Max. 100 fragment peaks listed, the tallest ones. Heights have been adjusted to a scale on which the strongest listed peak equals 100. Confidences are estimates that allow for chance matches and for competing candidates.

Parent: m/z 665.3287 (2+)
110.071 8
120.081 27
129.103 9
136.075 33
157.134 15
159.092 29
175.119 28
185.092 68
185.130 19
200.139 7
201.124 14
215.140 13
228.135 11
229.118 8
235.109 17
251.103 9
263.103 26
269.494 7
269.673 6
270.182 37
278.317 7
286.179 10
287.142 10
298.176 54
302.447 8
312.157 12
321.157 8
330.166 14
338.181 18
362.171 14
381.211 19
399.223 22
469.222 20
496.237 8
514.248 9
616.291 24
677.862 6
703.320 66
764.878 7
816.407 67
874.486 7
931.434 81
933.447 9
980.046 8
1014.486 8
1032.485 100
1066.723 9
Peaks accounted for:
175.119 → y1 +R
338.181 → y2 +Y
469.222 → y3 +M
616.291 → y4 +F
703.320 → y5 +S
816.407 → y6 +L
931.434 → y7 +D
1032.485 → y8 +T
185.092 → b2 +(+42.01)-AA
298.176 → b3 +L
399.223 → b4 +T
514.248 → b5 +D
321.157 → y2-NH3
381.211 → b4-H2O
496.237 → b5-H2O
270.182 → a3
157.134 → internal-AL-CO
185.130 → internal-AL
201.124 → internal-LS
215.140 → internal-LT
229.118 → internal-DL
235.109 → internal-SF
312.157 → internal-LTD-H2O
330.166 → internal-LTD
120.081 → Imm-F
136.075 → Imm-Y
Shortlist:
  (+42.01)-AALTDLSFMYR | very high
Modified residues: acetylation on the N-terminus
Elemental formula: C60H92N14O18S
Theoretical neutral mass: 1328.6435 Da
Cleavages seen: 9 of 10
Source protein: Short-chain dehydrogenase/reductase family 9C member 7 (SDR9C7, Q8NEX9)
Position in protein: 2-12
Measured neutral mass: 1328.643 Da
Residues the ladder does not order: A1-A2

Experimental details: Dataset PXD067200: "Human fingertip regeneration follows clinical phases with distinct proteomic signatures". Sampled organism(s): Homo sapiens. The sample: material: wound fluid; clinical group: fingertip amputation wound; treatment: silicone finger cap. Proteins were subjected to digestion with trypsin. Acquired on Q Exactive HF.